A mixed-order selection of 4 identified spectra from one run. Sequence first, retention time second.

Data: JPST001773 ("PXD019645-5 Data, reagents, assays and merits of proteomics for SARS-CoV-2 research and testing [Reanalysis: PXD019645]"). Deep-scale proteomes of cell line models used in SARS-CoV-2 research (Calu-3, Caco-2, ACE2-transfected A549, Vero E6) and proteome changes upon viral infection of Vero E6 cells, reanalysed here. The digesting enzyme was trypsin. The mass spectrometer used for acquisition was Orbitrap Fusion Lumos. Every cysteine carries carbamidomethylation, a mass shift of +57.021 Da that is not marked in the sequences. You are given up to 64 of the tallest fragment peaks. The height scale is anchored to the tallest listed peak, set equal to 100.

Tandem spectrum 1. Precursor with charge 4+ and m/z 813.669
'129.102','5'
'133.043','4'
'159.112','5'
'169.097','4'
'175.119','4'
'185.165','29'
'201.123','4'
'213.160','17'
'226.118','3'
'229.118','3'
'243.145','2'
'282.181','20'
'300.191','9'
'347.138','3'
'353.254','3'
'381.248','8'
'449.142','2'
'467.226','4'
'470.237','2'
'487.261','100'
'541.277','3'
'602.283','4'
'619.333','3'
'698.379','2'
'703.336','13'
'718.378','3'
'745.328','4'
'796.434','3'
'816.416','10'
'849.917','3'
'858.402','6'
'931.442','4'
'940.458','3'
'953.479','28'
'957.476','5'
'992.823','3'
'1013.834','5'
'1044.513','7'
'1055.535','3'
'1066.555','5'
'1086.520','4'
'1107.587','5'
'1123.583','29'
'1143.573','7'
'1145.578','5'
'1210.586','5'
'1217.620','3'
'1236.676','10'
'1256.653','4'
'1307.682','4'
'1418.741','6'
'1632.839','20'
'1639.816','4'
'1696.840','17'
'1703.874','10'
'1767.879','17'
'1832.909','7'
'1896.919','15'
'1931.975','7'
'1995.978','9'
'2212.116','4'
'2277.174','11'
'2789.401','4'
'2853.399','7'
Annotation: 175.119 -> y_1, 487.261 -> y_4, 602.283 -> y_5, 703.336 -> y_6, 816.416 -> y_7, 953.479 -> y_8, 1066.555 -> y_9, 1123.583 -> y_10, 1236.676 -> y_11, 1307.682 -> y_12, 718.378 -> y_13++, 1639.816 -> y_15, 1696.840 -> y_16, 1767.879 -> y_17, 1896.919 -> y_18, 1995.978 -> y_19, 2277.174 -> y_22, 2853.399 -> y_27, 1013.834 -> y_29+++, 213.160 -> b_2, 300.191 -> b_3, 1143.573 -> b_11, 1256.653 -> b_12, 470.237 -> y_4-NH3, 1418.741 -> y_13-NH3, 1632.839 -> y_16-CH4SO, 1703.874 -> y_17-CH4SO, 1832.909 -> y_18-CH4SO, 940.458 -> y_18-NH3++, 2789.401 -> y_27-CH4SO, 282.181 -> b_3-H2O, 381.248 -> b_4-H2O, 541.277 -> b_5-H2O, 957.476 -> b_9-H2O, 185.165 -> a_2, 169.097 -> int. PA, 201.123 -> int. LS, 229.118 -> int. VE, 243.145 -> int. NK, 347.138 -> int. SVC, 449.142 -> int. CSSN, 467.226 -> int. HLTD, 133.043 -> imm(C(cam))
Leading candidate: VLSVCSSNKPAIVEAGGM(ox)QALGLHLTDPSQR
Est. probability: 0.99
RT: 10.9 min

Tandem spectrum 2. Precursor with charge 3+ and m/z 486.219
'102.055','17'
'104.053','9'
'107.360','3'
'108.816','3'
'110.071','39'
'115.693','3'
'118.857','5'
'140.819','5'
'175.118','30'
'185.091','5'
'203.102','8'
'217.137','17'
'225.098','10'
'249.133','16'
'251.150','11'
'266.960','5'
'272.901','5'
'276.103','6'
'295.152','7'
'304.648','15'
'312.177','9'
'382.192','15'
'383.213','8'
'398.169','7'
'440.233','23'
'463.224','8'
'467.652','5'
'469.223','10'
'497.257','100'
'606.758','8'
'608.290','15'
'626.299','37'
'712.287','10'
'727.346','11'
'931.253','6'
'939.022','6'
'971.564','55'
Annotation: 175.118 -> y_1, 312.177 -> y_2, 383.213 -> y_3, 440.233 -> y_4, 497.257 -> y_5, 249.133 -> y_5++, 626.299 -> y_6, 727.346 -> y_7, 606.758 -> y_11++, 382.192 -> b_3, 469.223 -> b_4, 295.152 -> y_2-NH3, 608.290 -> y_6-H2O, 304.648 -> y_6-H2O++, 712.287 -> b_6-H2O, 217.137 -> a_2, 185.091 -> int. TT-H2O, 203.102 -> int. TT, 225.098 -> int. HS, 251.150 -> int. LH, 102.055 -> imm(E), 104.053 -> imm(M), 110.071 -> imm(H)
Leading candidate: MLHSCTTEGGAHR
Est. probability: 0.99
RT: 2.5 min

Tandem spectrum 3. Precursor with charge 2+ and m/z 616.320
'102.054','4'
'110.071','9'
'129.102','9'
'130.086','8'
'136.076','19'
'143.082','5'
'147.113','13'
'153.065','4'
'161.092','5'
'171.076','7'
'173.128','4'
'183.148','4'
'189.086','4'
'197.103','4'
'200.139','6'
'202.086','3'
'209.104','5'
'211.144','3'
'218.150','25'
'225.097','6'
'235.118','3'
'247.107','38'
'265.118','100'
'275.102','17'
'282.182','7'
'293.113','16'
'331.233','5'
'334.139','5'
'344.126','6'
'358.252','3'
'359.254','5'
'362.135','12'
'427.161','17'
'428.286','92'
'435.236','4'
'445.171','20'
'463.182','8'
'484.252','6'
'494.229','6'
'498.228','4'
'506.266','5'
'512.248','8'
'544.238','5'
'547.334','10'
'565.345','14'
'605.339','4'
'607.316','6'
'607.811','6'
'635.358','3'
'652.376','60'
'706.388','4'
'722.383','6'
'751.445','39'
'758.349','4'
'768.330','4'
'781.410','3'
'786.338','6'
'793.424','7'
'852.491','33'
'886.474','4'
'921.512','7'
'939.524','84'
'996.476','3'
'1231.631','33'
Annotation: 147.113 -> y_1, 218.150 -> y_2, 331.233 -> y_3, 428.286 -> y_4, 565.345 -> y_5, 652.376 -> y_6, 751.445 -> y_7, 852.491 -> y_8, 939.524 -> y_9, 293.113 -> b_2, 129.102 -> y_1-H2O, 130.086 -> y_1-NH3, 200.139 -> y_2-H2O, 921.512 -> y_9-H2O, 275.102 -> b_2-H2O, 362.135 -> b_3-H2O, 463.182 -> b_4-H2O, 786.338 -> b_7-H2O, 996.476 -> b_9-H2O, 102.054 -> a_1, 265.118 -> a_2, 607.316 -> precursor-H2O++, 607.811 -> precursor-NH3++, 1231.631 -> precursor, 161.092 -> int. ST-CO, 171.076 -> int. ST-H2O, 183.148 -> int. PI-CO, 189.086 -> int. ST, 197.103 -> int. SH-CO, 211.144 -> int. PI, 225.097 -> int. SH, 235.118 -> int. HP, 282.182 -> int. PIA, 435.236 -> int. SHPI, 110.071 -> imm(H), 136.076 -> imm(Y)
Leading candidate: EYSTVSHPIAK
Est. probability: 0.99
RT: 3.9 min

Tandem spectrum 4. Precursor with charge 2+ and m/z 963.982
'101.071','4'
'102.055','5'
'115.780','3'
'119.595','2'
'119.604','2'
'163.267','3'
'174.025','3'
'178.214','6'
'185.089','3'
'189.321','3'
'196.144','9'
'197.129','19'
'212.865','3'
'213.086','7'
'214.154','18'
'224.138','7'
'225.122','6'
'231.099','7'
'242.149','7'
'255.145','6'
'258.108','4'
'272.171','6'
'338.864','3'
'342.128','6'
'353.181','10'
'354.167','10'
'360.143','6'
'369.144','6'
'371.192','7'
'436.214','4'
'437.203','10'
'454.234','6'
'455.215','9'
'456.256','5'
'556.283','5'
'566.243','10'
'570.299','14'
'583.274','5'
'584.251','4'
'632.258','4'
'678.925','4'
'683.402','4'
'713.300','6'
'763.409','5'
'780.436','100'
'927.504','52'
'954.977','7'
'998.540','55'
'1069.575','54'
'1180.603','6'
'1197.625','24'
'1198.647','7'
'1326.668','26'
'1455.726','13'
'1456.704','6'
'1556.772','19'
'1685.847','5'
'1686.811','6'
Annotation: 272.171 -> y_2, 456.256 -> y_4, 570.299 -> y_6, 780.436 -> y_8, 927.504 -> y_9, 998.540 -> y_10, 1069.575 -> y_11, 1197.625 -> y_12, 1326.668 -> y_13, 1455.726 -> y_14, 1556.772 -> y_15, 242.149 -> b_2, 371.192 -> b_3, 255.145 -> y_2-NH3, 763.409 -> y_8-NH3, 1180.603 -> y_12-NH3, 224.138 -> b_2-H2O, 225.122 -> b_2-NH3, 353.181 -> b_3-H2O, 354.167 -> b_3-NH3, 454.234 -> b_4-H2O, 455.215 -> b_4-NH3, 583.274 -> b_5-H2O, 584.251 -> b_5-NH3, 713.300 -> b_6-NH3, 101.071 -> a_1, 214.154 -> a_2, 954.977 -> precursor-H2O++, 213.086 -> int. ET-H2O, 231.099 -> int. ET, 258.108 -> int. EQ, 102.055 -> imm(E)
Leading candidate: QLETEEQAAFPLGGPSPR
Est. probability: 0.99
RT: 11.2 min